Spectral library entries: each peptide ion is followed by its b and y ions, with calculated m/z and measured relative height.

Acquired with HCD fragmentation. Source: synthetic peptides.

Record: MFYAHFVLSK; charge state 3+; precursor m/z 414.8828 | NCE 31
m/z 147.113, intensità 10000 "y(1)"
m/z 234.145, intensità 5625 "y(2)"
m/z 279.116, intensità 1082 "b(2)"
m/z 347.229, intensità 2205 "y(3)"
m/z 365.716, intensità 3560 "y(6)++"
m/z 401.235, intensità 3613 "y(7)++"
m/z 442.180, intensità 391 "b(3)"
m/z 446.297, intensità 2238 "y(4)"
m/z 482.766, intensità 7588 "y(8)++"
m/z 505.252, intensità 84 "b(8)++"
m/z 556.300, intensità 5771 "y(9)++"
m/z 593.366, intensità 2964 "y(5)"
m/z 650.276, intensità 204 "b(5)"
m/z 730.425, intensità 3447 "y(6)"
m/z 797.344, intensità 104 "b(6)"
m/z 801.462, intensità 4033 "y(7)"
m/z 964.525, intensità 573 "y(8)"

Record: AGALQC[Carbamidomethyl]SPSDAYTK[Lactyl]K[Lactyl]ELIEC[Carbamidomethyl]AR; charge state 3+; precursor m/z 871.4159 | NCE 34
m/z 129.066, intensità 1523 "b(2)"
m/z 175.119, intensità 10000 "y(1)"
m/z 200.103, intensità 3628 "b(3)"
m/z 246.156, intensità 1932 "y(2)"
m/z 313.187, intensità 2426 "b(4)"
m/z 441.246, intensità 1434 "b(5)"
m/z 982.967, intensità 726 "b(17)++"

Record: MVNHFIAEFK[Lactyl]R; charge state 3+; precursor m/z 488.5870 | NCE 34
m/z 175.119, intensità 3525 "y(1)"
m/z 231.116, intensità 511 "b(2)"
m/z 261.655, intensità 250 "y(3)++"
m/z 315.147, intensità 219 "b(5)++"
m/z 345.159, intensità 455 "b(3)"
m/z 375.235, intensità 1901 "y(2)"
m/z 482.218, intensità 1949 "b(4)"
m/z 522.303, intensità 5435 "y(3)"
m/z 560.301, intensità 820 "y(8)++"
m/z 617.322, intensità 190 "y(9)++"
m/z 629.286, intensità 2712 "b(5)"
m/z 651.346, intensità 5137 "y(4)"
m/z 722.383, intensità 10000 "y(5)"
m/z 742.370, intensità 903 "b(6)"
m/z 813.408, intensità 475 "b(7)"
m/z 835.467, intensità 4648 "y(6)"
m/z 982.536, intensità 4460 "y(7)"
m/z 1119.595, intensità 293 "y(8)"

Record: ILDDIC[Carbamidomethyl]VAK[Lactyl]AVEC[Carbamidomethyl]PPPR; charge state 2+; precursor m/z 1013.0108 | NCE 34
m/z 175.119, intensità 3286 "y(1)"
m/z 227.175, intensità 2013 "b(2)"
m/z 272.172, intensità 657 "y(2)"
m/z 342.202, intensità 997 "b(3)"
m/z 369.224, intensità 1357 "y(3)"
m/z 457.229, intensità 5737 "b(4)"
m/z 466.277, intensità 10000 "y(4)"
m/z 570.313, intensità 685 "b(5)"
m/z 1295.678, intensità 638 "y(11)"

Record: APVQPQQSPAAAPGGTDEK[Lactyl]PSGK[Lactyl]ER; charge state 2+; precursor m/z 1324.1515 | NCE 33
m/z 169.097, intensità 1582 "b(2)"
m/z 175.119, intensità 1553 "y(1)"
m/z 268.166, intensità 1991 "b(3)"
m/z 396.224, intensità 3713 "b(4)"
m/z 745.384, intensità 4614 "y(6)"
m/z 749.394, intensità 693 "b(7)"
m/z 751.360, intensità 1142 "y(13)++"
m/z 836.426, intensità 836 "b(8)"
m/z 945.500, intensità 1934 "y(7)"
m/z 1004.516, intensità 502 "b(10)"
m/z 1074.543, intensità 2460 "y(8)"
m/z 1075.553, intensità 1971 "b(11)"
m/z 1126.543, intensità 861 "y(21)++"
m/z 1146.590, intensità 1115 "b(12)"
m/z 1189.570, intensità 595 "y(9)"
m/z 1290.617, intensità 525 "y(10)"
m/z 1347.639, intensità 792 "y(11)"
m/z 1404.660, intensità 989 "y(12)"
m/z 1501.713, intensità 10000 "y(13)"
m/z 1572.750, intensità 2196 "y(14)"
m/z 1573.760, intensità 1609 "b(17)"
m/z 1643.787, intensità 1360 "y(15)"
m/z 1811.877, intensità 4458 "y(17)"
m/z 1898.909, intensità 1431 "y(18)"

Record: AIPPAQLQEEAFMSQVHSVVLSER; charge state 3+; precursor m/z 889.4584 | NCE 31
m/z 175.119, intensità 2873 "y(1)"
m/z 185.128, intensità 2577 "b(2)"
m/z 282.181, intensità 238 "b(3)"
m/z 304.162, intensità 372 "y(2)"
m/z 391.194, intensità 1572 "y(3)"
m/z 450.271, intensità 556 "b(5)"
m/z 463.756, intensità 4598 "y(8)++"
m/z 504.278, intensità 2291 "y(4)"
m/z 513.291, intensità 1776 "y(9)++"
m/z 577.320, intensità 404 "y(10)++"
m/z 578.330, intensità 270 "b(6)"
m/z 603.346, intensità 3023 "y(5)"
m/z 620.836, intensità 1021 "y(11)++"
m/z 686.356, intensità 2339 "y(12)++"
m/z 691.414, intensità 68 "b(7)"
m/z 702.414, intensità 1603 "y(6)"
m/z 789.446, intensità 10000 "y(7)"
m/z 795.409, intensità 1974 "y(14)++"
m/z 859.930, intensità 1078 "y(15)++"
m/z 924.451, intensità 1717 "y(16)++"
m/z 926.505, intensità 9322 "y(8)"
m/z 988.481, intensità 496 "y(17)++"
m/z 1025.574, intensità 4072 "y(9)"
m/z 1032.515, intensità 252 "b(19)++"
m/z 1045.023, intensità 1937 "y(18)++"
m/z 1109.052, intensità 1168 "y(19)++"
m/z 1144.571, intensità 984 "y(20)++"
m/z 1153.632, intensità 1591 "y(10)"
m/z 1193.097, intensità 1425 "y(21)++"
m/z 1240.664, intensità 1255 "y(11)"
m/z 1241.623, intensità 2582 "y(22)++"
m/z 1295.663, intensità 304 "b(12)"
m/z 1371.705, intensità 1754 "y(12)"
m/z 1518.773, intensità 220 "y(13)"
m/z 1589.810, intensità 151 "y(14)"